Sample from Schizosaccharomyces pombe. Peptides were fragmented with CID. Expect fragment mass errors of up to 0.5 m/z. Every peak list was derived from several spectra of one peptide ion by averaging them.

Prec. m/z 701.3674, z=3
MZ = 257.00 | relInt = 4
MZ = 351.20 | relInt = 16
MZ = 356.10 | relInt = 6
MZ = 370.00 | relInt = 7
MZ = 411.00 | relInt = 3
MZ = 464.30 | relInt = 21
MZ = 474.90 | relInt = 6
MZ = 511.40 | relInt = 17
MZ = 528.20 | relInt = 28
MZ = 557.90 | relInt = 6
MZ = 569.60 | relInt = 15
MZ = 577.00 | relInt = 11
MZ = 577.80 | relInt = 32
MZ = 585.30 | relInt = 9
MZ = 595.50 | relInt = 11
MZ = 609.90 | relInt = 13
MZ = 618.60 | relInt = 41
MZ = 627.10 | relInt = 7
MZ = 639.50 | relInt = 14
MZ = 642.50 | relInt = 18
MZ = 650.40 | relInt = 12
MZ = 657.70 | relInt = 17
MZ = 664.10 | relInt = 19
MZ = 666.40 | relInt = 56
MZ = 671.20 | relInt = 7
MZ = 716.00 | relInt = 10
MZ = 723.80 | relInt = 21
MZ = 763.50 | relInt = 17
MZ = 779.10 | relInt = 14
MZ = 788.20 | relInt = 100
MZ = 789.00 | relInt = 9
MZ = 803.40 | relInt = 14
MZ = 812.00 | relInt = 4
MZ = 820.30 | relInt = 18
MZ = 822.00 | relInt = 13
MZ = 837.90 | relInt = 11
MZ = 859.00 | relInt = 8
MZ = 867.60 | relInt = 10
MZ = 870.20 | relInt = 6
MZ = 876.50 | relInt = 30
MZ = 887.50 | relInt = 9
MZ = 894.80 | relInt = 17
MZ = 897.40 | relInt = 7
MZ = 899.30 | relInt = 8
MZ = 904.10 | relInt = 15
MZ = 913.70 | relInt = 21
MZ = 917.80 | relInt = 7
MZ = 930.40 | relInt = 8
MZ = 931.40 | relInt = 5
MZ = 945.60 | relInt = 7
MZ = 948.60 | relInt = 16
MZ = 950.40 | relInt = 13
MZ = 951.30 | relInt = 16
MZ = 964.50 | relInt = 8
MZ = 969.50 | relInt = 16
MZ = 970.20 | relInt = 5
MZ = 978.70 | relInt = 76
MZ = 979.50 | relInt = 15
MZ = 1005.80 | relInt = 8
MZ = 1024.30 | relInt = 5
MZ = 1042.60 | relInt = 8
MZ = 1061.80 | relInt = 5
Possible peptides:
1. SNLNVQQEQLQNEILGFK, 0.99
Formula: C91H148N26O31
Calculated mass: 2101.0804 Da
Matched intensity: 51%
Bond coverage: 12 of 17
Order not shown by the fragments: S1-N2, Q7-E8, Q11-E13, G16-F17
Explained peaks:
351.20,y3
464.30,y4
948.60,y8
474.90,y8^2
1061.80,y9
595.50,y10^2
723.80,y12^2
788.20,y13^2
837.90,y14^2
894.80,y15^2
951.30,y16^2
528.20,b5
577.80,b10^2
763.50,b13^2
876.50,b15^2
978.70,b17^2
803.40,y7-NH3
930.40,y8-H2O
779.10,y13-H2O^2
867.60,b15-H2O^2
969.50,b17-H2O^2
820.30,y7 or b14^2